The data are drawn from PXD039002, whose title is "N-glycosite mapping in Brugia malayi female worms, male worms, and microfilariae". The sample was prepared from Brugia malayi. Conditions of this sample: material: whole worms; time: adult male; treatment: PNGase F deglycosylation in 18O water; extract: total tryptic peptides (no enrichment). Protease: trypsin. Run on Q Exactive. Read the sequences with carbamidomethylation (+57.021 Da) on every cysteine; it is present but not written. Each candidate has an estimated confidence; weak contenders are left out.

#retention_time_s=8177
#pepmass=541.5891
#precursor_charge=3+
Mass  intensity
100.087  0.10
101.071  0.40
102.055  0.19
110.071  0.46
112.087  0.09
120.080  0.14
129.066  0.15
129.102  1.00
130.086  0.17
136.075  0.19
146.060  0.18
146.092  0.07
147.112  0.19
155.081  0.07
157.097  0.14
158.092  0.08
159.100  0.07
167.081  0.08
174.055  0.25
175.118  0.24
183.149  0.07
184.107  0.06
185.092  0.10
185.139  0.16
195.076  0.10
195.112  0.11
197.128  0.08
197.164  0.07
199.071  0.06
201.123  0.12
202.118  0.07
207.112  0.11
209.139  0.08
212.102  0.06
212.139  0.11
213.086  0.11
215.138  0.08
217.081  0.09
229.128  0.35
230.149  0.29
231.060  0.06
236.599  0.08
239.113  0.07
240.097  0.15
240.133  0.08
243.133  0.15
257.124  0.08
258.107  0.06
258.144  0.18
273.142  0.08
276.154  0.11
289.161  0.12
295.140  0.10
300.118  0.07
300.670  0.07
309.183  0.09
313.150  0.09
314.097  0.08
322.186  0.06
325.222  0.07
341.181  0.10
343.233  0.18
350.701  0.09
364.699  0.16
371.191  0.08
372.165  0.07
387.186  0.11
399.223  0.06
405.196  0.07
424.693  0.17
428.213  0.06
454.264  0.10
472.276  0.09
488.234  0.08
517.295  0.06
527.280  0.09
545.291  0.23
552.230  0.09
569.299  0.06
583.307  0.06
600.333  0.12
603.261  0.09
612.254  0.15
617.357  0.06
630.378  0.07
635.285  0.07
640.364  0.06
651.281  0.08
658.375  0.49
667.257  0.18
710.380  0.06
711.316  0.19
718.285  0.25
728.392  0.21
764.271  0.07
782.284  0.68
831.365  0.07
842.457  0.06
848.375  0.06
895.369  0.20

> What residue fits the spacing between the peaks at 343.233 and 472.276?
For a gap of 129.043, the match is glutamate (E), with residue mass 129.043.

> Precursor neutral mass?
M = (m/z − 1.00728) × 3 = 1621.745 Da.

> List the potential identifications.
TKIEQQLDDM[Oxidation]EEK (prob. 0.99)

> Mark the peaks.
147.11: y1+, 276.15: y2+, 405.20: y3+, 552.23: y4+, 667.26: y5+, 782.28: y6+, 895.37: y7+, 230.15: b2+, 343.23: b3+, 472.28: b4+, 600.33: b5+, 300.67: b5++, 728.39: b6+, 364.70: b6++, 129.10: y1-H2O+, 130.09: y1-NH3+, 258.14: y2-H2O+, 387.19: y3-H2O+, 488.23: y4-CH4SO+, 603.26: y5-CH4SO+, 718.29: y6-CH4SO+, 764.27: y6-H2O+, 831.37: y7-CH4SO+, 212.14: b2-H2O+, 325.22: b3-H2O+, 454.26: b4-H2O+, 583.31: b5-NH3+, 710.38: b6-H2O+, 371.19: int IEQ, 101.07: imm. Q, 102.06: imm. E

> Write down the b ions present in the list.
b2, b3, b4, b5 and b6.

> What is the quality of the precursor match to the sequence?
theoretical_mz=541.5908; error=-3.1 ppm.

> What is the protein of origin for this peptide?
BMA-MYO-3 (Bma-myo-3, A0A1P6BIP7), residues 1039 to 1051.